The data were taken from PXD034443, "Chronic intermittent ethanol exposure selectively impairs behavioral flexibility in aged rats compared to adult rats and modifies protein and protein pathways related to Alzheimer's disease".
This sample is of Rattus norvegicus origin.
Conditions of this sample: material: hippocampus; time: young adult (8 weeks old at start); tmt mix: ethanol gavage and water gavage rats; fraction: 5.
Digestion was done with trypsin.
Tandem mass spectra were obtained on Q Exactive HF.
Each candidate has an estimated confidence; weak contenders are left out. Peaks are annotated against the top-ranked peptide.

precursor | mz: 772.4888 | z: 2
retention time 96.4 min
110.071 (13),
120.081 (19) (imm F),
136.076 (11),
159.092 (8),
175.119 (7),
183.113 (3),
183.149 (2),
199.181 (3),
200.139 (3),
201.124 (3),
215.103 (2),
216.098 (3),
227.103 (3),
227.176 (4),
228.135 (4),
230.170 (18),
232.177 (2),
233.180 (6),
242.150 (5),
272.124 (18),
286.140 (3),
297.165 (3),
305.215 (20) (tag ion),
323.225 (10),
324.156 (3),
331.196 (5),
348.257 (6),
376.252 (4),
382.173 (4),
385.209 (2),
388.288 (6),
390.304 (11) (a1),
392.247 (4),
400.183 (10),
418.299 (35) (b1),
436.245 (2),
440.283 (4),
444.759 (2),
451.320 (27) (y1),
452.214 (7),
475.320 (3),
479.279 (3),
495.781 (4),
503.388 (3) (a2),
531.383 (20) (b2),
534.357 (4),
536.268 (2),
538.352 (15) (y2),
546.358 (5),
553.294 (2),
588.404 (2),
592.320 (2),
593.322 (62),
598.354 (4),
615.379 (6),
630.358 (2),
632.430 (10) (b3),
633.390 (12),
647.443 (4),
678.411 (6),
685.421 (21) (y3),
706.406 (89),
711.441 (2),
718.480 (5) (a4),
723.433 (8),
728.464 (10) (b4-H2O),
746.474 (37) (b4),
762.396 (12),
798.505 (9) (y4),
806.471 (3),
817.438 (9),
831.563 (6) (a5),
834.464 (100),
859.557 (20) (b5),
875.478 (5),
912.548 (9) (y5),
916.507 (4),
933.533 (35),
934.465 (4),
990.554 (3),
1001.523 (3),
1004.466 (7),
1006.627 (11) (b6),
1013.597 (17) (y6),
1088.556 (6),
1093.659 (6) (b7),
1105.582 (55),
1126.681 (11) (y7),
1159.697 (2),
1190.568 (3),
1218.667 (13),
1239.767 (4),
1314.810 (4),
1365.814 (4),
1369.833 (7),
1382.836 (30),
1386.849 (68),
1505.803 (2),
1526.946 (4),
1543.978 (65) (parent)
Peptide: (+304.21)-LITNIFSK(+304.21) (99%)
Mods: a TMTpro tag on the N-terminus and a TMTpro tag on K8
Calculated monoisotopic mass: 1542.9631 Da
Matched intensity: 33%
Backbone bonds with an ion: 7 of 7
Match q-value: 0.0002
Source protein: Poly [ADP-ribose] polymerase (Parp3, A0A8I5ZLL0)
Measured neutral mass: 1542.963 Da
Order taken from the database: none